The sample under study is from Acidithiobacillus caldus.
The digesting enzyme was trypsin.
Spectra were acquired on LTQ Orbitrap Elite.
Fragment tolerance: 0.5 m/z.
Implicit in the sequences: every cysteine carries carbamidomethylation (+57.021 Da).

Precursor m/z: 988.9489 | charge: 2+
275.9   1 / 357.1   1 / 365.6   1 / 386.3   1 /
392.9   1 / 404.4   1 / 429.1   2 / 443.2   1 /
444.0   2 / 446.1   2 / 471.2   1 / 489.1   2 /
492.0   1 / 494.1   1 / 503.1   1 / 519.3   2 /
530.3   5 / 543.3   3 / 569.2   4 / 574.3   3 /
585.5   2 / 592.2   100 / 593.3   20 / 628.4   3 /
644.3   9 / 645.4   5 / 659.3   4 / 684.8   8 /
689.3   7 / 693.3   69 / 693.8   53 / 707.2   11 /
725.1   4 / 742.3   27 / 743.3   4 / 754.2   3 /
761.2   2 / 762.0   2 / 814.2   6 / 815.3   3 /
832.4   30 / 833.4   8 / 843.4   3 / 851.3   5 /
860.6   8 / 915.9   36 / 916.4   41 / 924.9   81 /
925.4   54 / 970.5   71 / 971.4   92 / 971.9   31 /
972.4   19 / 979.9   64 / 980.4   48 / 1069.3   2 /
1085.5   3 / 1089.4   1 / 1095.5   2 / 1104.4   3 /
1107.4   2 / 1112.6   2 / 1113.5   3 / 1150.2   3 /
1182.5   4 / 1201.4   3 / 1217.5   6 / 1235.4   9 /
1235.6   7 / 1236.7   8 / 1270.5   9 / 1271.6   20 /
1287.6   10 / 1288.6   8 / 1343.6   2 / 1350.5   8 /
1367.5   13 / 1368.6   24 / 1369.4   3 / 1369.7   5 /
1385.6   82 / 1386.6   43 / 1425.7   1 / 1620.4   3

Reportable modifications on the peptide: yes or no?
Modifications to report: none.

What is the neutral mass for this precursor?
It comes to 1975.883 Da, via (m/z − 1.00728) × 2.

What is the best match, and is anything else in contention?
ARENRDNQQSADGMQEK
Reliability: confident

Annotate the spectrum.
592.2  y5
1385.6  b12
693.3  b12²⁺
979.9  p-H2O²⁺
1386.6  b12 M+1
916.4  b16²⁺
742.3  b6
1368.6  b12-NH3
593.3  y5 M+1
1367.5  b12-H2O
707.2  y6
1235.4  y11
1270.5  b11
1350.5  y12
689.3  y6-H2O
1217.5  y11-H2O
851.3  b15²⁺
743.3  b6 M+1
1182.5  b10-NH3
574.3  y5-H2O
1369.4  b12-NH3 M+1
1104.4  y10-NH3
1112.6  b9
1095.5  b9-NH3
471.2  b4
357.1  b3

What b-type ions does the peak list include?
b3, b4, b6, b9, b11, b12, b15 and b16.

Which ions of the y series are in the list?
y5, y6, y11 and y12.